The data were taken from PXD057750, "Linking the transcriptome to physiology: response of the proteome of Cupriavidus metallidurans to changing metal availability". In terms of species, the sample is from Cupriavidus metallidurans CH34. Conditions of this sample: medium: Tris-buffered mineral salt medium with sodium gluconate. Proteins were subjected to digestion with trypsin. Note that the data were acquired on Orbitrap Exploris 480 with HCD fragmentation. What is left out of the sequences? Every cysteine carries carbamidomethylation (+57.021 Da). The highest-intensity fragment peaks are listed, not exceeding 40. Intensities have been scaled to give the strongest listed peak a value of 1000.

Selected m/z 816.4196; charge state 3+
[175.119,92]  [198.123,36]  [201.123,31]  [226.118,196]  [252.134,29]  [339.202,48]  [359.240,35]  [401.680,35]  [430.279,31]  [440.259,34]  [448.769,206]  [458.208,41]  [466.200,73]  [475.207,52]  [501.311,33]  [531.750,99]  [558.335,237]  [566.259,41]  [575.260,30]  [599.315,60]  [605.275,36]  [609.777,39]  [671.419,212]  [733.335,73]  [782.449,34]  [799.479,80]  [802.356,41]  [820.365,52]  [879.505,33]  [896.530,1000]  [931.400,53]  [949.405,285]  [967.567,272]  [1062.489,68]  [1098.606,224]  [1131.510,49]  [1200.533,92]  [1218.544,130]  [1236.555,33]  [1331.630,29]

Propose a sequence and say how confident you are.
1) TPMGAFQSELSSLMAPQLGAAAIR (98%)

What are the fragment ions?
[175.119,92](y1)  [198.123,36](PQ-CO internal)  [201.123,31](LS internal)  [226.118,196](PQ internal)  [252.134,29](unassigned)  [339.202,48](PQL internal)  [359.240,35](y3)  [401.680,35](unassigned)  [430.279,31](y4)  [440.259,34](y9-NH3^2)  [448.769,206](y9^2)  [458.208,41](b5)  [466.200,73](unassigned)  [475.207,52](unassigned)  [501.311,33](y5)  [531.750,99](unassigned)  [558.335,237](y6)  [566.259,41](unassigned)  [575.260,30](unassigned)  [599.315,60](unassigned)  [605.275,36](b6)  [609.777,39](unassigned)  [671.419,212](y7)  [733.335,73](b7)  [782.449,34](y8-NH3)  [799.479,80](y8)  [802.356,41](b8-H2O)  [820.365,52](b8)  [879.505,33](y9-NH3)  [896.530,1000](y9)  [931.400,53](b9-H2O)  [949.405,285](b9)  [967.567,272](y10)  [1062.489,68](b10)  [1098.606,224](y11)  [1131.510,49](b11-H2O)  [1200.533,92](unassigned)  [1218.544,130](b12-H2O)  [1236.555,33](b12)  [1331.630,29](b13-H2O)

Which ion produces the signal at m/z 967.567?
m/z 967.567 represents y10, namely the last 10 residues (APQLGAAAIR), charge 1+.